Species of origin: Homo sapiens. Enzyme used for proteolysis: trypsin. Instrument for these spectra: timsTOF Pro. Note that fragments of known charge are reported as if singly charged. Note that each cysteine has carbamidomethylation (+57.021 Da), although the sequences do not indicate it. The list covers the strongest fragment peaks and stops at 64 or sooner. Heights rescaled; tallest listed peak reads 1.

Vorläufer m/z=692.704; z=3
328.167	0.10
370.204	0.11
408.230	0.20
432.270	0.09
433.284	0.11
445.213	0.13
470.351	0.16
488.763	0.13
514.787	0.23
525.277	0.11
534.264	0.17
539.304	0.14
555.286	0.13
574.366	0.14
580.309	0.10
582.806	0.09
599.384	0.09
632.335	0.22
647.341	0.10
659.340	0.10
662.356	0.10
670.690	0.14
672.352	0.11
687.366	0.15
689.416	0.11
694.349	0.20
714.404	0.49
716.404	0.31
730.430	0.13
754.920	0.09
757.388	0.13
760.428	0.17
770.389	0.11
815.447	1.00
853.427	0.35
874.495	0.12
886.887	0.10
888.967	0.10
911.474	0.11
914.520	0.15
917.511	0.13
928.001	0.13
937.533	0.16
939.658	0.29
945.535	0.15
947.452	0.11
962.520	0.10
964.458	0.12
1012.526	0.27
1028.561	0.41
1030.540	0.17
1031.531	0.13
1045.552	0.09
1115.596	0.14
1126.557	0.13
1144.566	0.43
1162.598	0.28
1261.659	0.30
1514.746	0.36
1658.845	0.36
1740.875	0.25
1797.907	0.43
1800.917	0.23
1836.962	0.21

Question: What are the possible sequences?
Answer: GEPLHIINSSNVTDEPLLK
Estimated confidence: 0.99
Competing matches: nothing close

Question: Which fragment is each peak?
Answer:
y7(2+): 408.230
y9(2+): 514.787
b5: 534.264
y5: 599.384
b6: 647.341
y6: 714.404
b7: 760.428
y7: 815.447
b8: 874.495
y8: 914.520
y17(2+): 945.535
y9: 1028.561
b10-18: 1030.540
b10-17: 1031.531
y10: 1115.596
b11-18: 1144.566
b11: 1162.598
b12: 1261.659

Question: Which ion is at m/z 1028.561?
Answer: The peak at m/z 1028.561 is y9: the last 9 residues (NVTDEPLLK), charge 1+.

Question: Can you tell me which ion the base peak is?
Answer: m/z 815.447 corresponds to y7, i.e. the last 7 residues (TDEPLLK), charge 1+.